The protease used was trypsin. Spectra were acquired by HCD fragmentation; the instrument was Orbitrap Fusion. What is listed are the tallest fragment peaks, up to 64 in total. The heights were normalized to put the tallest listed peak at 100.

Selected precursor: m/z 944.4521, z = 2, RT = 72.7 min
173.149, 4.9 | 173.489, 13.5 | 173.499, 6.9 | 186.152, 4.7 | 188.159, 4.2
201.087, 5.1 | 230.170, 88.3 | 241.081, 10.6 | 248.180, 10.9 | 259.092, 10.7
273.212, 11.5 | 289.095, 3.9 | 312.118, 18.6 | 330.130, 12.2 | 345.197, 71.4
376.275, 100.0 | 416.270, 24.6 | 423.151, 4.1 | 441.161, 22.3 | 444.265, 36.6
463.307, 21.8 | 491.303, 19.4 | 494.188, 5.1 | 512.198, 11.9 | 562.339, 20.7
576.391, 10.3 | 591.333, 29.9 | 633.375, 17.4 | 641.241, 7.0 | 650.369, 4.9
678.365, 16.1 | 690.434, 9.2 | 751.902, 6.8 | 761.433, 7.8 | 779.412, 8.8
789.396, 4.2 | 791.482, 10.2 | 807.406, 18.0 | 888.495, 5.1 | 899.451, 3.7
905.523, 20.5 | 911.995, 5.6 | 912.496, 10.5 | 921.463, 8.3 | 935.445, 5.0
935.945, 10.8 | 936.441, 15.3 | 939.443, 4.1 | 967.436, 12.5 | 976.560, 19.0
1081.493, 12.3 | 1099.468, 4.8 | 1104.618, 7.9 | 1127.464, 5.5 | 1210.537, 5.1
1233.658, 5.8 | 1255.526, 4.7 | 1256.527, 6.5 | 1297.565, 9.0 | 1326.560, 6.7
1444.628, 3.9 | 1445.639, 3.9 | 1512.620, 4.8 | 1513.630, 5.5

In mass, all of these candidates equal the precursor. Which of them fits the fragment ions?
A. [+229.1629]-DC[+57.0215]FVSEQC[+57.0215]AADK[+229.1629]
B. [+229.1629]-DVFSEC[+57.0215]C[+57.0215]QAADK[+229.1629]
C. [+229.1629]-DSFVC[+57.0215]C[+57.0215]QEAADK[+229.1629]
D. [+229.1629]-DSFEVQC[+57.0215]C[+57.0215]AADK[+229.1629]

B fits best.

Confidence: very strong
Assignments: intact tag at 230.17, internal-C[+57.0215]Q at 289.10, b1 at 345.20, y1 at 376.28, a2 at 416.27, b2 at 444.27, y2 at 491.30, y3 at 562.34, b3 at 591.33, y4 at 633.38, a4 at 650.37, b4 at 678.37, y5 at 761.43, a5 at 779.41, b5-H2O at 789.40, b5 at 807.41, y6 at 921.46, precursor-H2O^2 at 935.45, precursor-NH3^2 at 935.95, precursor-NH3^2 13C at 936.44, a6 at 939.44, b6 at 967.44, y7 at 1081.49, a7 at 1099.47, b7 at 1127.46, y8 at 1210.54, b8 at 1255.53, b8 13C at 1256.53, y9 at 1297.57, b9 at 1326.56, y10 at 1444.63, y10 13C at 1445.64, b11 at 1512.62, b11 13C at 1513.63